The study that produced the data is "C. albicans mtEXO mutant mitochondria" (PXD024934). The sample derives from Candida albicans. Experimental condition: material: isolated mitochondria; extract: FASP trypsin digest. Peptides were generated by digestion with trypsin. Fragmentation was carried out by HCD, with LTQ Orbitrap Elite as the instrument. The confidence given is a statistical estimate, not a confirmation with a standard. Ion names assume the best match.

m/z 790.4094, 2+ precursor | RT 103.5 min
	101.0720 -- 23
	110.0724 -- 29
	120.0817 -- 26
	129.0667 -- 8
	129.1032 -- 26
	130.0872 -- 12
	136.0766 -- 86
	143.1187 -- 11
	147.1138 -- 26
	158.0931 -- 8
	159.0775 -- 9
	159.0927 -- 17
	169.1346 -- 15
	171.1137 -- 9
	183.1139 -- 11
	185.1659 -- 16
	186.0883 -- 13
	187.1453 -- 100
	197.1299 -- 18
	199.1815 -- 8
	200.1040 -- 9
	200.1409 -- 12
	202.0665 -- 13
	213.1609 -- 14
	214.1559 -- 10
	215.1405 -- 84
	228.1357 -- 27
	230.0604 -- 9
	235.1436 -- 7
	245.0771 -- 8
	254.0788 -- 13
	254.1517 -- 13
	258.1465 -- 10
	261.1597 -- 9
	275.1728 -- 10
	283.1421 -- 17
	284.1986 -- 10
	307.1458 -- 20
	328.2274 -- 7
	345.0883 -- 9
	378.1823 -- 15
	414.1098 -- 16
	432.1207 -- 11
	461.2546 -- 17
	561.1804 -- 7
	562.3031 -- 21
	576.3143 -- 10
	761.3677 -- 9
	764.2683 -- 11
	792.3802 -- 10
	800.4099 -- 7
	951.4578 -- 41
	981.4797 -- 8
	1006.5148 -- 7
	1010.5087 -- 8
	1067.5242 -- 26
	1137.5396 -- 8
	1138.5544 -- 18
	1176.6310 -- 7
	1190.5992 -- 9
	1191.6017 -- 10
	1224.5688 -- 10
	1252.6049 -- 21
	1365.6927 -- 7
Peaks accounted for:
147.1138	y1
275.1728	y2
461.2546	y3
562.3031	y4
1010.5087	y8
1067.5242	y9
1138.5544	y10
1252.6049	y11
1365.6927	y12
215.1405	b2
328.2274	b3
129.1032	y1-H2O
130.0872	y1-NH3
258.1465	y2-NH3
197.1299	b2-H2O
187.1453	a2
129.0667	int. AG
158.0931	int. NA-CO
186.0883	int. NA
200.1409	int. IN-CO
228.1357	int. IN
101.0720	Imm-Q
136.0766	Imm-Y
159.0927	Imm-W
Likeliest peptide: TLINAGGDYLTWQK (prob. 0.90)
Modifications: none
Formula: C72H110N18O22
Calculated mass: 1578.8042 Da
Precursor mass error: +0.0 ppm
Matched intensity: 55%
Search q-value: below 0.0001
Protein: Uncharacterized protein (CAALFM_C203450WA, A0A1D8PGU5)
Protein positions: 268-281
Measured neutral mass: 1578.804 Da